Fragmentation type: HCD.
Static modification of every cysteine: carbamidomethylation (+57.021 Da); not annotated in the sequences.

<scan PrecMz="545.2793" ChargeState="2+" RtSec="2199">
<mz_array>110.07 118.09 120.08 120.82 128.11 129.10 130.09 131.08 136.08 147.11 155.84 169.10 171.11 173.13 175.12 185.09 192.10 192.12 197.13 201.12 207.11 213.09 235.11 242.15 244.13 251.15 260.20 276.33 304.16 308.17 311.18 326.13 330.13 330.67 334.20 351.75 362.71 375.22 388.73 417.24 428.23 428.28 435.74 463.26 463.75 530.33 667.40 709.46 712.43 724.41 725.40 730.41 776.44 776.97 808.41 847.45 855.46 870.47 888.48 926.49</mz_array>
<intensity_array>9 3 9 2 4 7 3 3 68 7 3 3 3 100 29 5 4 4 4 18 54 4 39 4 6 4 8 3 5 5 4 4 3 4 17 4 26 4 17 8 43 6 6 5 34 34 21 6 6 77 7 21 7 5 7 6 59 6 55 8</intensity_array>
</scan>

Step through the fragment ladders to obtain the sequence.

The precursor ion (m/z 545.2793, charge 2+) has a neutral mass of 1088.544 Da.

Beginning at water plus a proton (19.018), read the y ions from the C-terminus:
y1 175.12: +156.10 = R
y2 304.16: +129.04 = a mass that would fit E
y3 417.24: +113.08 = L/I
y4 530.33: +113.09 = L/I
y5 667.40: +137.07 = H
y6 724.41: +57.01 = G
y7 855.46: +131.05 = M
y8 926.49: +71.03 = A
The last y ion falls 163.06 short of MH+, which corresponds to Y

Putting the steps together: YAMGHLL<gap 129.04>R. This is not a full sequence. Mass does not tell L from I, so L stands for either.

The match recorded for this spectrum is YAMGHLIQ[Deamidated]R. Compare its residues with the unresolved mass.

- Q[Deamidated]: calculated 129.043, observed 129.04
Calculated mass 1088.544 Da; observed 1088.544 Da.

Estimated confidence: very high
Annotated peaks: 110.07 = imm H; 136.08 = imm Y; 175.12 = y1; 207.11 = a2; 235.11 = b2; 251.15 = internal HL; 304.16 = y2; 308.17 = internal GHL; 326.13 = internal MGH; 334.20 = y5++; 362.71 = y6++; 417.24 = y3; 428.23 = y7++; 463.75 = y8++; 530.33 = y4; 667.40 = y5; 724.41 = y6; 855.46 = y7; 926.49 = y8